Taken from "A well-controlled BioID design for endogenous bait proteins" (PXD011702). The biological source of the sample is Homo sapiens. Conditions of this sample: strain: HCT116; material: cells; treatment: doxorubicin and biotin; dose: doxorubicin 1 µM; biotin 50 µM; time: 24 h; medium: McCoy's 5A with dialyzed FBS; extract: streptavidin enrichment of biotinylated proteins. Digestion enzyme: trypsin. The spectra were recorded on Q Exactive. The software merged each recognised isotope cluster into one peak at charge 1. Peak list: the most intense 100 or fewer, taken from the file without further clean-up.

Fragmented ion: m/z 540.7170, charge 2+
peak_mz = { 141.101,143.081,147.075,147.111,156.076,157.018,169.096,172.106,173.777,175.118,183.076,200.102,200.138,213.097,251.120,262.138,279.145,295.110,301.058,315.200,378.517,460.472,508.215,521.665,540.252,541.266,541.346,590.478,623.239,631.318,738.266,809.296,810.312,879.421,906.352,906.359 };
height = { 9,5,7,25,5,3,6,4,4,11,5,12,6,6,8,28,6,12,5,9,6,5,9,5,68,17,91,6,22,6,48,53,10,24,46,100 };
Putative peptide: SSPADDSMDR
Est. probability: 0.99
Formula: C40H65N13O20S | Theoretical neutral mass: 1079.4190 Da | Error: +0.5 ppm | Backbone bonds with an ion: 6 of 9 | Taxon: Homo sapiens | Measured neutral mass: 1079.419 Da | Specificity: one end was not made by the enzyme | Residues the ladder does not order: S7-D9
Identified fragments: 175.118: y1, 508.215: y4, 623.239: y5, 738.266: y6, 809.296: y7, 906.359: y8, 147.075: a2, 141.101: int PA-28, 169.096: int PA